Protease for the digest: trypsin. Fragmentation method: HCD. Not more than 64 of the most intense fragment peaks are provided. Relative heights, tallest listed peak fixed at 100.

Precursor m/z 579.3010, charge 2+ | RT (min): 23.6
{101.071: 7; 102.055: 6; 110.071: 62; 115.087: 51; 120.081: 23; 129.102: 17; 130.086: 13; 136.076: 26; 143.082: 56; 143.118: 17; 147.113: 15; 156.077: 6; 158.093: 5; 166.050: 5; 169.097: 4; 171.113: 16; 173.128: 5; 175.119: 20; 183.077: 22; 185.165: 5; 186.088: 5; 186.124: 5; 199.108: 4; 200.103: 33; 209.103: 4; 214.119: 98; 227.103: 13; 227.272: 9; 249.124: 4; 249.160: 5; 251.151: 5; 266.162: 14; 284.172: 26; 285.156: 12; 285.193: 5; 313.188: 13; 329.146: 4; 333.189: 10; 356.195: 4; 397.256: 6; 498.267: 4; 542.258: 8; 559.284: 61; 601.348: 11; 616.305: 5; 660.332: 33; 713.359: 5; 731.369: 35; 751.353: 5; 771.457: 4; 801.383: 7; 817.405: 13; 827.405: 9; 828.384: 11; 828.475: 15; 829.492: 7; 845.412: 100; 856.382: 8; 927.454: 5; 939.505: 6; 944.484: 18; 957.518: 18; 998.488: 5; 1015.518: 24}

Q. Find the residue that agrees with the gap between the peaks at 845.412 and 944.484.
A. Gap: 99.072 | Match: valine (V) | Residue mass: 99.068

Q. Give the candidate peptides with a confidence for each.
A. [+43.0058]-VAVNATPESAR
Est. probability: 90%

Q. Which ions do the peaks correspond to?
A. imm(E) at 102.055; a1 at 115.087; b1 at 143.082; int AV-CO at 143.118; y1-NH3 at 158.093; int AV at 171.113; y1 at 175.119; int NA at 186.088; a2 at 186.124; int TP at 199.108; b2 at 214.119; int PE at 227.103; int AVN at 285.156; a3 at 285.193; b3 at 313.188; y3 at 333.189; int AVNA at 356.195; b5 at 498.267; y5-NH3 at 542.258; y5 at 559.284; y6 at 660.332; y7-H2O at 713.359; y7 at 731.369; y8-H2O at 827.405; y8-NH3 at 828.384; y8 at 845.412; y9-NH3 at 927.454; y9 at 944.484; y10-NH3 at 998.488; y10 at 1015.518

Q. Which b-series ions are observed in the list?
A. b1, b2, b3 and b5.

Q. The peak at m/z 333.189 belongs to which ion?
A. m/z 333.189 is identified as y3, representing the last 3 residues (SAR), charge 1+.

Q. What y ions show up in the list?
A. y1, y3, y5, y6, y7, y8, y9 and y10.